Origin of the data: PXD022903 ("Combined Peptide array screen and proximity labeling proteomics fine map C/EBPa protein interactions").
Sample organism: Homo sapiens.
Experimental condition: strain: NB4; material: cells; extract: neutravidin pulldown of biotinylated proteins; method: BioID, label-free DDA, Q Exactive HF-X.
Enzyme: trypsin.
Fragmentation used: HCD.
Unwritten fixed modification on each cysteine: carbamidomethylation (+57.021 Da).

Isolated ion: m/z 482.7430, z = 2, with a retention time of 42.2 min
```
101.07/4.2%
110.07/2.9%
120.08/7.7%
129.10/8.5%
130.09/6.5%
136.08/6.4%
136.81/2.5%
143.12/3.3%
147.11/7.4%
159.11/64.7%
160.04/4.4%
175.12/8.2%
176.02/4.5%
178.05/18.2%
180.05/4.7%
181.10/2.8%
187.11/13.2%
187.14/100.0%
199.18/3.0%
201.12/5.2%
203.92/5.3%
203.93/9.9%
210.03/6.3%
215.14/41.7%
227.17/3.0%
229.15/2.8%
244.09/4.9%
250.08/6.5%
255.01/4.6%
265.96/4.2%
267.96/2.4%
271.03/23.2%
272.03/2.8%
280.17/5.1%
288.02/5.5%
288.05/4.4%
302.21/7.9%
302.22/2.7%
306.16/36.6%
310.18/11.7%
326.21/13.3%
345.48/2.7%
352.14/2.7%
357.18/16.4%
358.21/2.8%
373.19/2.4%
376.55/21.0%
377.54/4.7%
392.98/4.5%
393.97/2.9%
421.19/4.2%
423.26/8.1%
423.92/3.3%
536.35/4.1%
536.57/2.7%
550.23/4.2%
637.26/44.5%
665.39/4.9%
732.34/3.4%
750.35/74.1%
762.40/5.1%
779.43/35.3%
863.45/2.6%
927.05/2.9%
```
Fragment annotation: y1 +R 175.12; y2 +M 306.16; y3 +D 421.19; y4 +E 550.23; y5 +S 637.26; y6 +L 750.35; b2 +TL 215.14; y6-H2O 732.34; a2 187.14; int(LL-CO) 199.18; int(LS) 201.12; int(LL) 227.17
Ranked matches: {"TLLSEDMR": "99%"}
PTMs: none; Formula: C39H69N11O15S; Matched intensity: 44%; Bond coverage: 6 of 7; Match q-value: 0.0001; Protein's organism: Homo sapiens; Observed mass: 963.471 Da
Looks chimeric with: SVNELIYK, 2+, precursor 483.27. Ions: y1 147.11; b2 187.11; y2 310.18; y3 423.26; y4 536.35; y5 665.39; y6 779.43